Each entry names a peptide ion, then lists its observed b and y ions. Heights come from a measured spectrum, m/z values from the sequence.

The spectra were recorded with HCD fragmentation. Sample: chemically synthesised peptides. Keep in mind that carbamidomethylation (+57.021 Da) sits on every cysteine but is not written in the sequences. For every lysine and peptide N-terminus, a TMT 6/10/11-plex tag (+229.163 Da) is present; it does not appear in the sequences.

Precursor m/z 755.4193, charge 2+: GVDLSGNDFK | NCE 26
376.2757	60 y1
386.2601	150 b2
501.2870	839 b3
523.3442	999 y2
614.3711	60 b4
701.4031	60 b5
809.4355	120 y5
896.4675	110 y6
987.4944	849 b8
1009.5516	639 y7
1124.5785	70 y8
1134.5629	90 b9

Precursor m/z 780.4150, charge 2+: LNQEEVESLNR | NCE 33
175.1190	786 y1
289.1619	123 y2
343.2543	752 b1
402.2459	101 y3
457.2972	404 b2
489.2780	999 y4
585.3558	247 b3
618.3206	168 y5
714.3984	449 b4
717.3890	382 y6
843.4410	786 b5
846.4316	292 y7
942.5094	370 b6
975.4742	191 y8
1071.5520	460 b7
1103.5327	135 y9
1158.5840	202 b8
1217.5757	427 y10
1271.6681	79 b9
1385.7109	135 b10

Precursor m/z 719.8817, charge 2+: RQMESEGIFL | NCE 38
132.1019	50 y1
279.1703	330 y2
386.2713	50 b1
431.2261	50 b5^2+
495.7474	260 b6^2+
524.2582	999 b7^2+
580.8002	350 b8^2+
645.3704	10 b3
654.3344	110 b9^2+
774.4130	40 b4
861.4450	20 b5
990.4876	80 b6
1047.5090	420 b7
1160.5931	130 b8
1307.6615	10 b9

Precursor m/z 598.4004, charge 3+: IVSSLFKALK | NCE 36
343.2543	589 b1
376.2757	350 y1
442.3227	290 b2
459.3311	170 y4^2+
489.3598	240 y2
529.3547	110 b3
532.8652	210 y5^2+
560.3969	360 y3
589.4073	70 y6^2+
616.3867	140 b4
617.4022	350 b7^2+
632.9233	170 y7^2+
652.9208	270 b8^2+
676.4393	589 y8^2+
709.4628	170 b9^2+
725.9735	999 y9^2+
729.4708	160 b5
876.5392	100 b6
917.6548	80 y4
1064.7233	80 y5
1177.8073	20 y6
1264.8394	30 y7
1351.8713	30 y8
1450.9397	10 y9

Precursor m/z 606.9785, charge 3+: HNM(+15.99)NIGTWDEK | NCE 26
314.6573	140 b3^2+
367.2291	70 b1
371.6788	989 b4^2+
376.2757	260 y1
403.7159	140 y4^2+
428.2209	659 b5^2+
454.2398	60 y5^2+
456.7316	430 b6^2+
481.2720	50 b2
482.7505	20 y6^2+
505.3183	500 y2
507.2554	250 b7^2+
539.2925	40 y7^2+
600.2951	40 b8^2+
620.3453	999 y3
628.3074	60 b3
657.8085	160 b9^2+
722.3298	40 b10^2+
742.3504	190 b4
806.4246	559 y4
855.4344	190 b5
907.4723	210 y5
912.4559	150 b6
964.4937	789 y6
1013.5036	170 b7
1077.5778	30 y7
1191.6207	10 y8

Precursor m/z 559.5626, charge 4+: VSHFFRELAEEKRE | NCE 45
148.0604	130 y1
277.1684	460 b3^2+
304.1616	110 y2
329.2386	450 b1
331.2133	579 y3^2+
350.7026	180 b4^2+
378.2082	100 b7^3+
395.7346	260 y4^2+
416.2707	959 b2
424.2368	70 b5^2+
495.7745	100 y6^2+
502.2874	140 b6^2+
552.3165	350 y7^2+
553.3296	999 b3
566.8087	140 b7^2+
616.8378	200 y8^2+
623.3507	140 b8^2+
636.3373	120 y13^3+
644.6963	100 b12^3+
658.8693	130 b9^2+
661.4194	60 y3
700.3979	120 b4
723.3906	210 b10^2+
787.9119	130 b11^2+
847.4664	60 b5
954.0023	50 y13^2+
990.5417	50 y6

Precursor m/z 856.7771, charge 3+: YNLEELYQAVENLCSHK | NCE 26
257.1710	160 y2^2+
300.6870	120 y3^2+
376.2757	729 y1
380.7023	310 y4^2+
393.2336	80 b1
437.2443	230 y5^2+
494.2658	420 y6^2+
507.2765	110 b2
513.3347	569 y2
558.7871	250 y7^2+
600.3667	669 y3
608.3213	230 y8^2+
620.3605	210 b3
643.8398	140 y9^2+
707.8691	70 y10^2+
749.4031	300 b4
760.3973	999 y4
789.4008	60 y11^2+
845.9429	40 y12^2+

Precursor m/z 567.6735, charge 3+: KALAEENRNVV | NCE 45
118.0863	130 y1
294.2177	779 b1^2+
329.7362	959 b2^2+
386.2783	979 b3^2+
421.7968	789 b4^2+
486.3181	989 b5^2+
550.8394	999 b6^2+
587.4281	190 b1
601.3416	609 y5
607.8609	539 b7^2+
658.4652	120 b2
730.3842	280 y6
859.4268	140 y7
930.4639	410 y8
1043.5480	170 y9
1114.5851	170 y10

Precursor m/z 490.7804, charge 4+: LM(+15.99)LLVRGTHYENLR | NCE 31
175.1190	220 y1
288.2030	80 y2
343.2543	160 b1
347.6796	300 y5^2+
402.2459	559 y3
415.5547	10 y10^3+
416.2090	60 y6^2+
422.9233	170 b9^3+
453.2494	30 y11^3+
477.2777	50 b10^3+
495.2436	30 y8^2+
514.8280	30 b7^2+
520.2919	110 b11^3+
531.2885	949 y4
539.9559	30 y13^3+
558.3063	100 b12^3+
565.3519	480 b8^2+
596.0010	40 b13^3+
603.3737	190 b3
622.8284	160 y10^2+
633.8813	999 b9^2+
679.3704	120 y11^2+
694.3519	789 y5
716.4578	30 b4
735.9124	70 y12^2+
809.4301	50 y13^2+
836.9557	20 b12^2+
989.4799	20 y8